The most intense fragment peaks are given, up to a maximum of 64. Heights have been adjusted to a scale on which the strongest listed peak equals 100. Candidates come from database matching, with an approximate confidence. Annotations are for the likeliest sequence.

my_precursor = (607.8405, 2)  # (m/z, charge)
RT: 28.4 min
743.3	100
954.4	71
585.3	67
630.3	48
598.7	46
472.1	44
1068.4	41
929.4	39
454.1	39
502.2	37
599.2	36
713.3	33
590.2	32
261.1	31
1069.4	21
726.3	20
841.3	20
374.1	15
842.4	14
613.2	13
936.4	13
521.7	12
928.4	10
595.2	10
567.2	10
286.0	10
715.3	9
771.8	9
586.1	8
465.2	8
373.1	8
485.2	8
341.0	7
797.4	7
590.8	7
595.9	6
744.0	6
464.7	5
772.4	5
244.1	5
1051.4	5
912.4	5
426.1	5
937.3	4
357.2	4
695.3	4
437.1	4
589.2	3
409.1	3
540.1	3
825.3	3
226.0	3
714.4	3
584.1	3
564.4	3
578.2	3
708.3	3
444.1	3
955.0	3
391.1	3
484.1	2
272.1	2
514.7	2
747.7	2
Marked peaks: [(743.3, "y7"), (954.4, "y9-NH3"), (585.3, "y5"), (630.3, "b6"), (598.7, "parent-H2O++"), (472.1, "y4 or b4"), (1068.4, "b10"), (454.1, "b4-H2O"), (1069.4, "b10 isotope"), (726.3, "b7-NH3 or y7-NH3"), (613.2, "b6-NH3"), (567.2, "y5-H2O"), (715.3, "a7"), (586.1, "y5 isotope"), (244.1, "b2"), (1051.4, "b10-NH3"), (226.0, "b2-H2O"), (444.1, "a4")]
Assignment: SRVESALPEVK
Confidence: 45%
Next best: SRVESLAPEVK, 15%; SRVELSAPEVK, 10%
The peaks leave doubt about the order of one residue pair.
Neutral mass: 1213.666 Da

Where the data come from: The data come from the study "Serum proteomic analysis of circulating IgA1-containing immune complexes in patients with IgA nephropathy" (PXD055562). Organism: Homo sapiens. The study asks which serum proteins travel with IgA1 in circulating immune complexes in IgA nephropathy. Serum IgA1 from patients and healthy controls was purified and separated by size exclusion chromatography into three molecular forms: immune complexes, polymeric IgA1 and monomeric IgA1. Each form was proteolytically digested and its proteome profiled by LC-MS. Sample details: material: blood serum; extract: monomeric IgA1 fraction. Protein digestion was performed with trypsin. Spectra from LTQ Orbitrap Velos. Fragment tolerance: 0.5 m/z.